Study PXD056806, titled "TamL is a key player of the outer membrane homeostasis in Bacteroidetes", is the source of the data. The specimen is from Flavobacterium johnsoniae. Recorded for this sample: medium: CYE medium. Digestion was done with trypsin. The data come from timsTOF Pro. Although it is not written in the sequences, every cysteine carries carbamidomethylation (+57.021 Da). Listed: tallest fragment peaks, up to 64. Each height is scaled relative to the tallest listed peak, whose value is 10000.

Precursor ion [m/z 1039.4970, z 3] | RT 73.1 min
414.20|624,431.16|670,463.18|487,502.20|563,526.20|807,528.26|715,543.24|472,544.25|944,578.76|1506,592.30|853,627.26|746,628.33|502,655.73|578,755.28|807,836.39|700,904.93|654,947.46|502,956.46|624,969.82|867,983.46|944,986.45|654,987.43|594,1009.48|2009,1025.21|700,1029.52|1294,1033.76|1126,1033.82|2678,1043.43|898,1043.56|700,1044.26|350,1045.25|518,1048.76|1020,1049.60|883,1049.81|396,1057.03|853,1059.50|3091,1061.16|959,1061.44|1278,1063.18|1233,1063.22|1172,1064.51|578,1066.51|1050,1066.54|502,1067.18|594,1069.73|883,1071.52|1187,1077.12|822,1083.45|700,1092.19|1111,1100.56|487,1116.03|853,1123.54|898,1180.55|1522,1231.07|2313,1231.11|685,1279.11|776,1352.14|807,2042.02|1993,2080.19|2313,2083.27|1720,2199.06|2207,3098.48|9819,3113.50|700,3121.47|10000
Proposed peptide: LGNEELTNDIPNVSEEATKDLDENGMIR
Probability: 90%
Calculated monoisotopic mass: 3115.4616 Da
Mass error: +2.4 ppm
Explained intensity: 17%
Cleavages seen: 8 of 27
Taxon: Flavobacterium johnsoniae
Neutral mass: 3115.469 Da
Ion assignments: 414.20 b4, 543.24 b5, 947.46 y8, 986.45 b9, 1009.48 y18(2+), 1033.82 precursor-17(3+), 1057.03 y19-18(2+), 1123.54 y20(2+), 1180.55 y21(2+), 1231.07 y22(2+), 1279.11 y23-17(2+), 1352.14 y24(2+)